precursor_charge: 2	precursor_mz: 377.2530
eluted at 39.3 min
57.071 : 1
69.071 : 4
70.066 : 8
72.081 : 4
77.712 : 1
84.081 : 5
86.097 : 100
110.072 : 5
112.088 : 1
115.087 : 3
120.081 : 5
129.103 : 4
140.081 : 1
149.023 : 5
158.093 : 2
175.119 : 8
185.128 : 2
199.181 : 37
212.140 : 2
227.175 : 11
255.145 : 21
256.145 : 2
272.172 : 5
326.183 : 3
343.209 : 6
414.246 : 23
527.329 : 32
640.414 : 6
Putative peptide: ILLAAPR
Certainty: 99%
PTMs: none
Bonds covered: 6 of 6
Fragment assignments:
mz,ion
70.07,immonium P
86.10,immonium L/I
112.09,immonium R-NH3
158.09,y1-NH3
175.12,y1
185.13,int LA
199.18,a2
227.18,b2
255.15,y2-NH3
272.17,y2
326.18,y3-NH3
343.21,y3
414.25,y4
527.33,y5
640.41,y6

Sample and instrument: Source organism: Hyphomicrobium sp. MC8b. Sample details: strain: MC8b; material: cells; medium: mineral minimal medium; time: exponential phase; genome: PRJEB40967. The digesting enzyme was trypsin. Acquisition was done on Q Exactive HF.